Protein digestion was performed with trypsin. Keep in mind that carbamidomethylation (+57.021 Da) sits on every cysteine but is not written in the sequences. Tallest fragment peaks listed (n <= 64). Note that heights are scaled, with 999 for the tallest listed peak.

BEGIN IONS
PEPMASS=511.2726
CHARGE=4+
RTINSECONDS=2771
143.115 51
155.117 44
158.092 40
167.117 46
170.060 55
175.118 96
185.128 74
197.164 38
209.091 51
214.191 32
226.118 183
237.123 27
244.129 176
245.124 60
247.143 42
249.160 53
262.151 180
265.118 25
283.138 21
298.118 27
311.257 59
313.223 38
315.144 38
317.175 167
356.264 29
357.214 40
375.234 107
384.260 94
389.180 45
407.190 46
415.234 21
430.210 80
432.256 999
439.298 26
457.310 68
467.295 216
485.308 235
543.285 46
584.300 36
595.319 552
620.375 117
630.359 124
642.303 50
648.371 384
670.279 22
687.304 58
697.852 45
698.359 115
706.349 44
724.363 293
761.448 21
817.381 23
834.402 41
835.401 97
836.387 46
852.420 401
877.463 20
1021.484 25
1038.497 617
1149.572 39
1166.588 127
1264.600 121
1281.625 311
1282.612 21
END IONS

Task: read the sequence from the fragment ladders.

Taking the precursor at m/z 511.2726 with its charge of 4+, we get a neutral mass of 2041.061 Da.

From a start of water plus a proton (19.018), the y ions read from the C-terminal end:
y1 175.118: +156.100 = R
y2 262.151: +87.033 = S
y3 375.234: +113.083 = L/I
y4 432.256: +57.022 = G
y5 595.319: +163.063 = Y
y6 724.363: +129.044 = E
y7 852.420: +128.057 = Q
y8 1038.497: +186.077 = W
y9 1166.588: +128.091 = K
y10 1281.625: +115.037 = D
Between the last y ion and the whole peptide (MH+): 760.44 = a gap, not read here

Reading from the N-terminal end, the b series starts at a proton (1.007):
b? 313.223: +312.216 = maybe R + R
b? 384.260: +71.037 = A
b? 485.308: +101.048 = T
b? 648.371: +163.063 = Y
b? 761.448: +113.077 = L/I

Sequence with mass gaps: <gap 312.216>ATYLDKWQEYGLSR. I and L are not distinguished.

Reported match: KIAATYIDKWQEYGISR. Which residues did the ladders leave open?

- KIA: calculated 312.216, observed 312.216
Its calculated mass is 2041.063 Da, and the precursor gives 2041.061.

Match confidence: high, 99%
Fragment annotation: 158.092 (y1-NH3), 175.118 (y1), 185.128 (internal IA), 214.191 (a2), 237.123 (internal TY-CO), 244.129 (internal DK), 245.124 (y2-NH3), 262.151 (y2), 265.118 (internal TY), 313.223 (b3), 315.144 (internal WQ), 356.264 (a4), 357.214 (internal IDK), 375.234 (y3), 384.260 (b4), 407.190 (internal AATY), 430.210 (internal DKW), 432.256 (y4), 457.310 (a5), 467.295 (b5-H2O), 485.308 (b5), 595.319 (y5), 620.375 (a6), 630.359 (b6-H2O), 648.371 (b6), 697.852 (y11++), 706.349 (y6-H2O), 724.363 (y6), 761.448 (b7), 834.402 (y7-H2O), 835.401 (y7-NH3), 852.420 (y7), 1038.497 (y8), 1149.572 (y9-NH3), 1166.588 (y9), 1264.600 (y10-NH3), 1281.625 (y10)